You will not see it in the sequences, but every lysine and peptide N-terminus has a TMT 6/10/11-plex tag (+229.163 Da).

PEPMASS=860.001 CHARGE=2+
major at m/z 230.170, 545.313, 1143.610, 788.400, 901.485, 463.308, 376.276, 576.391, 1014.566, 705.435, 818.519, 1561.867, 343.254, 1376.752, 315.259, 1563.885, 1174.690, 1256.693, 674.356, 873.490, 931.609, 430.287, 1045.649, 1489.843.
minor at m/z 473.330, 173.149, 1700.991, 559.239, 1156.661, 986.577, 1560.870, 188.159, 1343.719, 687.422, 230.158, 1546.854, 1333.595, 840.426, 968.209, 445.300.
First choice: LSDENLLEISK (almost certain, 99%)
Modified residues: only the fixed ones
Molecular formula: C70[13C]8H133N15[15N]2O25
Intensity explained: 83%
Precursor neutral mass: 1717.987 Da
Stretches of unproven order: none
Fragment annotation: y(1) at 376.276, y(2) at 463.308, y(3) at 576.391, y(4) at 705.435, y(5) at 818.519, y(6) at 931.609, y(7) at 1045.649, y(8) at 1174.690, y(10) at 1376.752, b(1) at 343.254, b(2) at 430.287, b(3) at 545.313, b(4) at 674.356, b(5) at 788.400, b(6) at 901.485, b(7) at 1014.566, b(8) at 1143.610, b(9) at 1256.693, b(10) at 1343.719, y(2)-H2O at 445.300, y(4)-H2O at 687.422, a(1) at 315.259, a(6) at 873.490, a(7) at 986.577, intact tag at 230.170

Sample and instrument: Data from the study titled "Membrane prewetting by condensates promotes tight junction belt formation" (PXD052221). Biological source: Canis lupus familiaris. Sample details: strain: MDCK-II. The peptides come from proteins digested with trypsin. Data acquired on Orbitrap Fusion Lumos.